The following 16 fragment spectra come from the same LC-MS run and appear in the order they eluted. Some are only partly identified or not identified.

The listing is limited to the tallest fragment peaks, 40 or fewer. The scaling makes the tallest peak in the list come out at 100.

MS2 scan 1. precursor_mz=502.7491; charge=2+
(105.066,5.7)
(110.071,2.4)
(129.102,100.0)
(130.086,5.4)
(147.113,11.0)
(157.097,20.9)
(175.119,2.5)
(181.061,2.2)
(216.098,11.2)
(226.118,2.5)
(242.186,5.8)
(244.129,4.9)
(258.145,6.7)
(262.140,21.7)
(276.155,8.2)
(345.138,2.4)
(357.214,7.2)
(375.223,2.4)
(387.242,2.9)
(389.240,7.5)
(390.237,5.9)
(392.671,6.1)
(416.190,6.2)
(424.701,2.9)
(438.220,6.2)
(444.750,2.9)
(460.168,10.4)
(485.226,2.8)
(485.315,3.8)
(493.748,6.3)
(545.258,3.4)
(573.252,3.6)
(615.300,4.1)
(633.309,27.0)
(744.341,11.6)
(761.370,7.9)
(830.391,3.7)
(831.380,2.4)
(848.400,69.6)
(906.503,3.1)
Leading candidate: GVSQEDIEK
How sure: very strong
Elemental formula: C41H69N11O18
Calculated mass: 1003.4822 Da
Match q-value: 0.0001
Protein: ROK family protein (Amuc_0590, B2UPF0)
Peak labels: 129.102 a2, 130.086 y1-NH3, 147.113 y1, 157.097 b2, 216.098 SQ internal, 226.118 b3-H2O, 244.129 b3, 258.145 y2-H2O, 276.155 y2, 345.138 SQE internal, 389.240 y3, 416.190 y7-NH3^2, 424.701 y7^2, 460.168 SQED internal, 493.748 precursor-H2O^2, 615.300 y5-H2O, 633.309 y5, 744.341 y6-NH3, 761.370 y6, 830.391 y7-H2O, 831.380 y7-NH3, 848.400 y7

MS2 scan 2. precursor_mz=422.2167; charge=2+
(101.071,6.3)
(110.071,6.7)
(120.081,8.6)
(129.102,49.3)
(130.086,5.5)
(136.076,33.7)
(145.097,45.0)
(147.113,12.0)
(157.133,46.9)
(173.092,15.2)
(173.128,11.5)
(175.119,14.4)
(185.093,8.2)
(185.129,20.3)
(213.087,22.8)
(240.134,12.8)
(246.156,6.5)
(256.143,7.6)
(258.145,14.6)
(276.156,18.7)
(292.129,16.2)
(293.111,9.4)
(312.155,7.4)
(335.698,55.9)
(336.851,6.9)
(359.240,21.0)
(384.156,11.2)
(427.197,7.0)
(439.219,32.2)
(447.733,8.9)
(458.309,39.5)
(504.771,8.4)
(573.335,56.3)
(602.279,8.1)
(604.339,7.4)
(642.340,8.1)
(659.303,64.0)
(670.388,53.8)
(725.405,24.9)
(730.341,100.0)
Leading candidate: IAGYYEK
How sure: very strong
Elemental formula: C40H58N8O12
Calculated mass: 842.4174 Da
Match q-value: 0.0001
Protein: Transglutaminase-like domain-containing protein (Amuc_0769, B2UQ69)
Peak labels: 129.102 y1-H2O, 130.086 y1-NH3, 136.076 immonium Y, 147.113 y1, 157.133 a2, 185.129 b2, 258.145 y2-H2O, 276.156 y2, 292.129 AGY internal, 384.156 GYY internal, 439.219 y3, 602.279 y4, 659.303 y5, 730.341 y6

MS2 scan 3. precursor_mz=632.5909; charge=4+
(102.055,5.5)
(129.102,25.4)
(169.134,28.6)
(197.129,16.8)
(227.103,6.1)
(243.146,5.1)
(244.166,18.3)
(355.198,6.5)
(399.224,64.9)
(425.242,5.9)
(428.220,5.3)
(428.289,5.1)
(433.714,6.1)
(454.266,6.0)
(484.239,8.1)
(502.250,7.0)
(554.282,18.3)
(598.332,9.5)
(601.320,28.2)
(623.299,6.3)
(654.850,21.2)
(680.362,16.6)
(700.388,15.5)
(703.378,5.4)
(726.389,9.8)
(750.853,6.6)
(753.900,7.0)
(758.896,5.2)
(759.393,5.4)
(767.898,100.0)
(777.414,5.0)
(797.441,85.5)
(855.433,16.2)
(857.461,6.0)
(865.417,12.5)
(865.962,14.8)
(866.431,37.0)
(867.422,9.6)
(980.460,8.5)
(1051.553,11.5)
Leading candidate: GGGVKAQQEPVKEPEPVPVVEEPK
How sure: very strong
Elemental formula: C112H183N29O37
Calculated mass: 2526.3330 Da
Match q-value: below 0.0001
Protein: Translation initiation factor IF-2 (infB, B2UQQ3)
Peak labels: 102.055 immonium E, 129.102 y1-H2O, 169.134 PV-CO internal, 197.129 PV internal, 227.103 EP internal, 244.166 y2, 355.198 y3-H2O, 399.224 y7^2, 425.242 PVVE internal, 428.220 b9^2, 454.266 EPVK internal, 484.239 y4-H2O, 502.250 y4, 554.282 PVVEE internal, 598.332 b7, 601.320 y5, 654.850 b13^2, 680.362 PVKEPE internal, 700.388 y6, 703.378 b14^2, 726.389 b8, 758.896 b15-H2O^2, 759.393 b15-H2O^2 13C, 767.898 b15^2, 797.441 y7, 855.433 b9, 865.962 b17^2, 1051.553 b11

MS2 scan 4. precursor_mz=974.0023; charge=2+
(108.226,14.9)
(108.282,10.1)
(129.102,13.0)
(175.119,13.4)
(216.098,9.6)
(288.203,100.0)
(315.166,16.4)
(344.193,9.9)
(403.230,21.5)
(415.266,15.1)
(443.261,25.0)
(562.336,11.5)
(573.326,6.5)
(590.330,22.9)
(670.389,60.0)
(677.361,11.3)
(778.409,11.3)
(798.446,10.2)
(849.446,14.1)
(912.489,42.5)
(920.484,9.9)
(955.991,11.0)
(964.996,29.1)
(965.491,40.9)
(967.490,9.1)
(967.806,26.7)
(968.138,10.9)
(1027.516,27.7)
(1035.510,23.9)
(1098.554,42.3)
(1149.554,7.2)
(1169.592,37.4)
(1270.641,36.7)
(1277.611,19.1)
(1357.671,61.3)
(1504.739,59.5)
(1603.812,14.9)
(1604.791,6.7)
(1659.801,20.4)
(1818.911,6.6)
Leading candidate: KSQVFSTAADNQPAVDIR
How sure: very strong
Elemental formula: C83H135N25O29
Calculated mass: 1945.9858 Da
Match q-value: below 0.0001
Protein: Chaperone protein DnaK (dnaK, B2UKV6)
Peak labels: 175.119 y1, 216.098 SQ internal, 288.203 y2, 315.166 SQV internal, 344.193 b3, 403.230 y3, 415.266 a4, 443.261 b4, 562.336 a5, 590.330 b5, 670.389 y6, 677.361 b6, 778.409 b7, 798.446 y7, 849.446 b8, 912.489 y8, 920.484 b9, 964.996 precursor-H2O^2, 965.491 precursor-NH3^2, 1027.516 y9, 1035.510 b10, 1098.554 y10, 1149.554 b11, 1169.592 y11, 1270.641 y12, 1277.611 b12, 1357.671 y13, 1504.739 y14, 1603.812 y15, 1659.801 b16, 1818.911 y17

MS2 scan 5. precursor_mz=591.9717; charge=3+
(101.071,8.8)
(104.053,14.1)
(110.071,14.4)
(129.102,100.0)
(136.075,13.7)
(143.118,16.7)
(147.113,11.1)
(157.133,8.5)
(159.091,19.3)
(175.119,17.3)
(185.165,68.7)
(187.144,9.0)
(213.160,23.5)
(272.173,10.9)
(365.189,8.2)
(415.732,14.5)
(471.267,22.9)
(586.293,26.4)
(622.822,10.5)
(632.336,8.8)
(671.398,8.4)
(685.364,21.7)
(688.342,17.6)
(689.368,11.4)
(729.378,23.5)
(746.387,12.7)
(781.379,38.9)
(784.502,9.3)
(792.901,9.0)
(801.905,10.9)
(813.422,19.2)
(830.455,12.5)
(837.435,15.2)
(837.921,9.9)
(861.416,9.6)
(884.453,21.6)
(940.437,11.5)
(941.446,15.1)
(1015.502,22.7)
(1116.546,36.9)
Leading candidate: VIADMKTMAQVDQAPR
How sure: very strong
Elemental formula: C74H128N22O24S2
Calculated mass: 1772.8913 Da
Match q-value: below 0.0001
Protein: Translation initiation factor IF-3 (infC, B2UMJ5)
Peak labels: 101.071 immonium Q, 104.053 immonium M, 175.119 y1, 185.165 a2, 213.160 b2, 272.173 y2, 471.267 y4, 586.293 y5, 622.822 y11^2, 685.364 y6, 688.342 y12^2, 781.379 y14^2, 813.422 y7, 837.921 y15^2, 884.453 y8, 1015.502 y9, 1116.546 y10

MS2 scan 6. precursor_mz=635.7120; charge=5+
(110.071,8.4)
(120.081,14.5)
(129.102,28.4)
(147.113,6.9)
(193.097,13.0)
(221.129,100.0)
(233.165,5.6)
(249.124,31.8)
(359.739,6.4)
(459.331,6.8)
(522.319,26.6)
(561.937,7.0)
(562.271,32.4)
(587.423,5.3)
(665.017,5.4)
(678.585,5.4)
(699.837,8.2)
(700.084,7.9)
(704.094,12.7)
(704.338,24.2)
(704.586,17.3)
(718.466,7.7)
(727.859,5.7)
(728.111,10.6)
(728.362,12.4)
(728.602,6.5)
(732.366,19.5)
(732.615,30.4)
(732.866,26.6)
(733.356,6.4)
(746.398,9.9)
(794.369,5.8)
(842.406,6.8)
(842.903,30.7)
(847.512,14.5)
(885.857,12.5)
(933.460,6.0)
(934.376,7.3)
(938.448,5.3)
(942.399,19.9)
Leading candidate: TFICSEKEEDAGPTNHWADPVEMKAKLK
How sure: strong
Elemental formula: C139H216N36O45S2
Calculated mass: 3173.5162 Da
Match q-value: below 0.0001
Protein: Phosphoenolpyruvate carboxykinase [GTP] (pckG, B2URF0)
Peak labels: 110.071 immonium H, 120.081 immonium F, 129.102 y1-H2O, 147.113 y1, 221.129 a2, 249.124 b2, 359.739 y6^2, 459.331 y4, 522.319 y9^2, 587.423 y5, 665.017 y18^3, 718.466 y6, 847.512 y7, 938.448 y25^3

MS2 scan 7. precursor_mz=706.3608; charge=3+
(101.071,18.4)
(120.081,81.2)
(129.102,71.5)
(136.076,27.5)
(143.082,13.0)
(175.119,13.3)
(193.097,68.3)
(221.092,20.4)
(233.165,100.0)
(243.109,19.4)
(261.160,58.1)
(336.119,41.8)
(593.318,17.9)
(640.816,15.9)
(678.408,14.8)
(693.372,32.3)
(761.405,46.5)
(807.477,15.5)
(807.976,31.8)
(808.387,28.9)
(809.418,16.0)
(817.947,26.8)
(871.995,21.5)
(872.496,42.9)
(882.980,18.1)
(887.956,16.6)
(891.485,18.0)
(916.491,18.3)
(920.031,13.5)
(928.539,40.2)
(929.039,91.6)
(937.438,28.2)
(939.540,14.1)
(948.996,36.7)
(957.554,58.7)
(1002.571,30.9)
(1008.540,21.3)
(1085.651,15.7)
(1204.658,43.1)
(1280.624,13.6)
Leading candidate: GYDFILKSQKEDGSIFNR
How sure: very strong
Elemental formula: C95H145N25O30
Calculated mass: 2116.0589 Da
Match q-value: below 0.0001
Protein: Cycloartenol synthase-like protein (Amuc_0525, B2UNZ3)
Peak labels: 101.071 immonium Q, 120.081 immonium F, 136.076 immonium Y, 175.119 y1, 193.097 a2, 221.092 b2, 233.165 FI-CO internal, 261.160 FI internal, 336.119 b3, 640.816 y11^2, 693.372 y6, 761.405 y13^2, 817.947 y14^2, 891.485 y15^2, 937.438 y8, 948.996 y16^2, 1280.624 y11

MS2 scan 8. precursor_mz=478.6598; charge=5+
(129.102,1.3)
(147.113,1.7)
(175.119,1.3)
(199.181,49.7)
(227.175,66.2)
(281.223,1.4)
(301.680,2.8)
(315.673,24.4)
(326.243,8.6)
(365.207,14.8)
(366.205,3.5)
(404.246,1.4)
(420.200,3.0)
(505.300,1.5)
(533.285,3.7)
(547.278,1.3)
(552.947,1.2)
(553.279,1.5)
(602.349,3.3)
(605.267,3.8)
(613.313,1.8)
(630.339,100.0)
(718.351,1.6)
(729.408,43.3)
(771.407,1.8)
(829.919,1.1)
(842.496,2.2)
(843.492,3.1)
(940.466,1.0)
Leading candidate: QAHIGDIITCHIRESIPTASVK
How sure: weak
Peak labels: 129.102 y1-H2O, 147.113 y1, 301.680 y6^2, 404.246 y4, 505.300 y5, 602.349 y6, 605.267 b6-NH3, 718.351 b7-NH3, 771.407 y14^2
Likely co-fragmented peptide: LIVPLNMR, charge 2, m/z 478.29; its peaks: 175.119 y1, 227.175 b2, 326.243 b3, 420.200 y3, 533.285 y4, 630.339 y5, 729.408 y6, 842.496 y7

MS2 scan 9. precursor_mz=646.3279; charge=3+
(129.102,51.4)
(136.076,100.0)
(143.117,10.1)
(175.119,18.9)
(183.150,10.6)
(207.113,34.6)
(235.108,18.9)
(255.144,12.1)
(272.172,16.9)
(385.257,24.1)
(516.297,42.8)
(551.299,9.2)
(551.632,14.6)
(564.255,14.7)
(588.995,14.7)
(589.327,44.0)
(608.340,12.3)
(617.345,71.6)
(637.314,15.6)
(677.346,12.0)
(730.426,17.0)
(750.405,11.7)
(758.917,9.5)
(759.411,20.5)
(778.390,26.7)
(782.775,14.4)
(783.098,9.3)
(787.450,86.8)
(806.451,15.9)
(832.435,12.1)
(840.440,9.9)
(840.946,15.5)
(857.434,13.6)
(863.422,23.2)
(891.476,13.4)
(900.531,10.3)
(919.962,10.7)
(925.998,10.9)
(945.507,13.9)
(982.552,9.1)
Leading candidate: TETTDLGVTQLTLSNGMR
How sure: strong
Elemental formula: C79H137N23O31S
Calculated mass: 1935.9572 Da
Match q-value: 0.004
Protein: Peptidase M16 domain protein (Amuc_0576, B2UPD6)
Peak labels: 175.119 y1, 564.255 y5, 677.346 y6, 778.390 y7, 891.476 y8
Likely co-fragmented peptide: YAELRAQLKAEKDYIGLTMLPR, charge 4, m/z 645.61; its peaks: 235.108 b2, 272.172 y2, 385.257 y3, 516.297 y4, 617.345 y5, 730.426 y6, 787.450 y7, 832.435 b7, 900.531 y8

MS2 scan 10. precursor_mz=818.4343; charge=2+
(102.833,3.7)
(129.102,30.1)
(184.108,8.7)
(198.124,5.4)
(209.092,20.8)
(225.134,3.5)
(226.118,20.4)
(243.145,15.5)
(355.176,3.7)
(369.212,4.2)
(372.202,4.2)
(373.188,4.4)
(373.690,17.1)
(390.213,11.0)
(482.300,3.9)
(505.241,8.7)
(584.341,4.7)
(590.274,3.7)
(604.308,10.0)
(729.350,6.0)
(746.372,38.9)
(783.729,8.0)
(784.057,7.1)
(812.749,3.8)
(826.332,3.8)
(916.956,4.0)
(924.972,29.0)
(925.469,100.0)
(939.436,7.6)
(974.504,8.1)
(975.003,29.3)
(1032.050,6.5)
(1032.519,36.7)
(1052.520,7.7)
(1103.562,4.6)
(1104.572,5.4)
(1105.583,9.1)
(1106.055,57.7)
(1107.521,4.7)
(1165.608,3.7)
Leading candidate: NIDKLIIMGGDGSFR
How sure: weak
Peak labels: 584.341 b5, 939.436 y9, 1052.520 y10, 1165.608 y11
Likely co-fragmented peptide: NKFDVPATVLTIEYDPNRTCR, charge 3, m/z 818.08; its peaks: 243.145 b2, 390.213 b3, 505.241 b4, 604.308 b5, 746.372 y6

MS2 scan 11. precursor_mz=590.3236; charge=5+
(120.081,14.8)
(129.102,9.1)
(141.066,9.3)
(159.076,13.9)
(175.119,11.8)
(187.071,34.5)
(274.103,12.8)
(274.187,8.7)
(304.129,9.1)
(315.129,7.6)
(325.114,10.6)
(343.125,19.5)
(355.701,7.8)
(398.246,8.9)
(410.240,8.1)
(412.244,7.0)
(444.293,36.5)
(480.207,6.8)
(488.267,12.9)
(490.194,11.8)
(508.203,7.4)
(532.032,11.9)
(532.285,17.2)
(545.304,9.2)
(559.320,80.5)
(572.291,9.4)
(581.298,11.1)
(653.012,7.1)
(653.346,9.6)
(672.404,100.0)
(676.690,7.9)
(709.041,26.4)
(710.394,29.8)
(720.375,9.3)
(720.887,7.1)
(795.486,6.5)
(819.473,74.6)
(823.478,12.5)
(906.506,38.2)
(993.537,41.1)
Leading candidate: ISRPAQGLPAGSGLSHADTLTLMKALEGR
How sure: weak
Peak labels: 175.119 y1, 355.701 b7^2, 412.244 b8^2, 545.304 y5, 653.012 y19^3, 653.346 y19^3 13C, 676.690 y20^3, 709.041 y21^3, 710.394 b7, 795.486 a8, 823.478 b8
Likely co-fragmented peptide: ADSSFLDGIVR, charge 2, m/z 590.30; its peaks: 187.071 b2, 274.103 b3, 274.187 y2, 444.293 y4, 508.203 b5, 559.320 y5, 672.404 y6, 819.473 y7, 906.506 y8, 993.537 y9

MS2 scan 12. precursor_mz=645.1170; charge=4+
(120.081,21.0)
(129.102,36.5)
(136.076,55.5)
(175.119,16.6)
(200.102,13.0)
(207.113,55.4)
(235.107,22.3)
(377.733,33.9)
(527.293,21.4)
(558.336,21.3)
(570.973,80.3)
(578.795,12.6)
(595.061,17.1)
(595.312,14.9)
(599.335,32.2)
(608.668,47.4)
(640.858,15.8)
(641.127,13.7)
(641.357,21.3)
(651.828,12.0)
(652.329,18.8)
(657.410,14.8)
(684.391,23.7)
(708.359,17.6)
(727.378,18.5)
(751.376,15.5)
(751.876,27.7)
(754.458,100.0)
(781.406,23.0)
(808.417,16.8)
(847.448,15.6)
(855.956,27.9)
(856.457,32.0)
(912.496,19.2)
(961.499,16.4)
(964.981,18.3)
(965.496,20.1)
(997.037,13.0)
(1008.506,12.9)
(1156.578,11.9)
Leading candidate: RLGAEIRREIESWNLPVVQGVR
How sure: strong
Elemental formula: C113H189N37O32
Calculated mass: 2576.4299 Da
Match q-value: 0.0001
Protein: Acetylornithine and succinylornithine aminotransferase (Amuc_0872, B2UQH0)
Peak labels: 175.119 y1, 377.733 y7^2, 527.293 b5, 558.336 y5, 570.973 b14^3, 608.668 b15^3, 640.858 precursor-NH3^4, 657.410 y6, 684.391 y17^3, 754.458 y7, 847.448 b14-NH3^2, 855.956 b14^2, 856.457 b14^2 13C, 912.496 b15^2

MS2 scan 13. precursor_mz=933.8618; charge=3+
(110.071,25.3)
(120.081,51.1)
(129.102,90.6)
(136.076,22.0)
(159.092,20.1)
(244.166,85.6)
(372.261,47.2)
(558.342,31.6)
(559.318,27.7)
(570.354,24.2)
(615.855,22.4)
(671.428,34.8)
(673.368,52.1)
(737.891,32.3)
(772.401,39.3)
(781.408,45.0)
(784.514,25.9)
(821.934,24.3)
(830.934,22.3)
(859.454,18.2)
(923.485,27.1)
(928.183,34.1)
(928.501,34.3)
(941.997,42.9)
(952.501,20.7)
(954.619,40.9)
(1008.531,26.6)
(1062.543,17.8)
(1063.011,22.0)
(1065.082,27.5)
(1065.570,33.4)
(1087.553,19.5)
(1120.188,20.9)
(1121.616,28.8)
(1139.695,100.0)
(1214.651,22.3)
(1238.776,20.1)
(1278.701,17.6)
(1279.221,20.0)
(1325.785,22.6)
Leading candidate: KLGRELGLFCIDESVGQGLILWKPK
How sure: very strong
Elemental formula: C129H211N33O34S
Calculated mass: 2798.5517 Da
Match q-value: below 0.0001
Protein: Threonine--tRNA ligase (thrS, B2UMJ4)
Peak labels: 120.081 immonium F, 129.102 y1-H2O, 159.092 immonium W, 244.166 y2, 372.261 y3, 558.342 y4, 559.318 b10^2, 570.354 y10^2, 615.855 b11^2, 671.428 y5, 673.368 b12^2, 737.891 b13^2, 772.401 b14-H2O^2, 781.408 b14^2, 784.514 y6, 821.934 b15-H2O^2, 830.934 b15^2, 859.454 b16^2, 923.485 b17^2, 928.183 precursor-NH3^3, 954.619 y8, 1008.531 b19^2, 1065.082 b20^2, 1121.616 b21^2, 1139.695 y10, 1214.651 b22^2, 1238.776 y11, 1278.701 b23^2, 1325.785 y12

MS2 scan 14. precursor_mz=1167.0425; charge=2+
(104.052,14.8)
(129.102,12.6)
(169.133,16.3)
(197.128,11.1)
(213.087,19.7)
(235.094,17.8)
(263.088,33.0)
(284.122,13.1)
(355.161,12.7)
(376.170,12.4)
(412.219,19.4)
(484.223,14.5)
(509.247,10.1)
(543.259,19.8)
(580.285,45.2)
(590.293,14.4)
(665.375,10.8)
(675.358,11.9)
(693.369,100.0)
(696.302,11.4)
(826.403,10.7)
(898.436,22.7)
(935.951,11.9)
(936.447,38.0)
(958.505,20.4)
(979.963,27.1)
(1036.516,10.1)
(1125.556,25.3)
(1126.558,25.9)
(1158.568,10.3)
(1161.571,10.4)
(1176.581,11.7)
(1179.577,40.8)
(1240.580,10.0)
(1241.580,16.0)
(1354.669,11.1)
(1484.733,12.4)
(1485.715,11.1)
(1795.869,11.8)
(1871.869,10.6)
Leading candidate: MMISPEQYIDGLEWRYACK
How sure: strong
Elemental formula: C104H157N25O30S3
Calculated mass: 2332.0690 Da
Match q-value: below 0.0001
Protein: Nitroreductase (Amuc_2137, B2UPR8)
Peak labels: 104.052 immonium M, 129.102 y1-H2O, 235.094 a2, 263.088 b2, 376.170 b3, 484.223 y4, 826.403 y6, 935.951 y15^2, 1125.556 y9, 1126.558 y9 13C, 1240.580 y10

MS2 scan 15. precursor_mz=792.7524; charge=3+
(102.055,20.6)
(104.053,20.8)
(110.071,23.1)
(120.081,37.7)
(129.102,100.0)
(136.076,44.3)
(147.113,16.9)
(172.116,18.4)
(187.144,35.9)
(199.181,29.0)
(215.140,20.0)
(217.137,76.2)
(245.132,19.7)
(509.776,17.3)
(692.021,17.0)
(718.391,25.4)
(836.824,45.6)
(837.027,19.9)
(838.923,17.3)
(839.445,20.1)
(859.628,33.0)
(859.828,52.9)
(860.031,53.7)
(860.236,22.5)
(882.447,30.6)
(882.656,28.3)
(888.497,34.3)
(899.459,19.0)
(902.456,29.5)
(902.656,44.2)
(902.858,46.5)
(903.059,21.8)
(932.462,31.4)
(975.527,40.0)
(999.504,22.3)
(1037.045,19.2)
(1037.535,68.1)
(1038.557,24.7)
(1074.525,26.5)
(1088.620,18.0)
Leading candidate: IITVEDPVEYELSGINQVMVK
How sure: strong
Elemental formula: C106H174N24O35S
Calculated mass: 2375.2294 Da
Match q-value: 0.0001
Protein: Type II secretion system protein E (Amuc_1586, B2ULL9)
Peak labels: 102.055 immonium E, 104.053 immonium M, 129.102 y1-H2O, 136.076 immonium Y, 147.113 y1, 199.181 a2, 718.391 y6, 888.497 y8, 902.456 y16-NH3^2, 975.527 y9, 1088.620 y10

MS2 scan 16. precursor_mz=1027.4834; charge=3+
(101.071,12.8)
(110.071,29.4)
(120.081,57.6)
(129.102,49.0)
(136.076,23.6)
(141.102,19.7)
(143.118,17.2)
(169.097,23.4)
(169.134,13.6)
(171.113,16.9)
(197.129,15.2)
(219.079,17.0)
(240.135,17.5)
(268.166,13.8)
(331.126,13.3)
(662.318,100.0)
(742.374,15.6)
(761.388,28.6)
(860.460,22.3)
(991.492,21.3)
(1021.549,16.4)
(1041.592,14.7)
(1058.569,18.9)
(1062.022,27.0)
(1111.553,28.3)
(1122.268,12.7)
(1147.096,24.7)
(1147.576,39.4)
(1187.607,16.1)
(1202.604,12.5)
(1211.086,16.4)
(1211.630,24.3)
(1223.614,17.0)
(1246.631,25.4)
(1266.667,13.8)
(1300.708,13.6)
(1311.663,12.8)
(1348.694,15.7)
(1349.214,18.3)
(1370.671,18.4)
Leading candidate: TNDEEAQAVCEAFDAWLENTKEIVQAR
How sure: weak
Peak labels: 101.071 immonium Q, 120.081 immonium F, 331.126 b3, 1062.022 y18^2, 1111.553 y19^2, 1202.604 y21-NH3^2, 1211.086 y21^2, 1246.631 y22^2, 1300.708 y11

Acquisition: The sample comes from Akkermansia muciniphila ATCC BAA-835. Sample conditions: strain: MucT (ATCC BAA-835); material: cells; medium: basal medium; treatment: vehicle control; time: 21 h. The protein sample was treated with trypsin for digestion. Mass spectrometer Orbitrap Exploris 480, fragmentation HCD.